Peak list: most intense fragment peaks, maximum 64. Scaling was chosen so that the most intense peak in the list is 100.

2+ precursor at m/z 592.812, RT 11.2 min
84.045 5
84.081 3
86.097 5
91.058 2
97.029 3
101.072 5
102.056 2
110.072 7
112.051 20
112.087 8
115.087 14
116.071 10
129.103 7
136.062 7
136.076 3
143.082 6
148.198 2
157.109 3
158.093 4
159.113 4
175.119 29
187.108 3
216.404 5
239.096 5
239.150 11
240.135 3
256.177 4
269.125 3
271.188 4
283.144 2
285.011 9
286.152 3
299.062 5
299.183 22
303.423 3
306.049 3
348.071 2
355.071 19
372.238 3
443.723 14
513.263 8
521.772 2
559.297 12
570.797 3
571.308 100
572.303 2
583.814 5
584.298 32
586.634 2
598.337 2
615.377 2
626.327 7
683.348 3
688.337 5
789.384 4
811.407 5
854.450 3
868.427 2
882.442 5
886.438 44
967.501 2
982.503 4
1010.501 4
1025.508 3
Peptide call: (carb)-VRPTEGQAQR [80%]
Ions assigned: {"886.438": "y8", "584.298": "parent-NH3 2+", "175.119": "y1", "299.183": "b2", "115.087": "a1", "443.723": "y8 2+", "559.297": "y5", "112.087": "immonium R-NH3", "513.263": "y9-NH3 2+", "626.327": "b5", "143.082": "b1", "84.045": "immonium E-H2O", "101.072": "immonium Q", "882.442": "b8", "811.407": "b7", "688.337": "y6", "1010.501": "b9", "982.503": "a9", "271.188": "a2", "789.384": "y7", "158.093": "y1-NH3", "286.152": "y2-NH3", "1025.508": "y9-NH3", "854.450": "a8", "157.109": "y1-H2O", "683.348": "b6", "868.427": "y8-H2O", "521.772": "y9 2+", "102.056": "immonium E"}

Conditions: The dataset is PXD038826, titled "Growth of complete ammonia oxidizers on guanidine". Source organism: Candidatus Nitrospira inopinata. The proteins underwent trypsin digestion. Instrument: Q Exactive HF, HCD.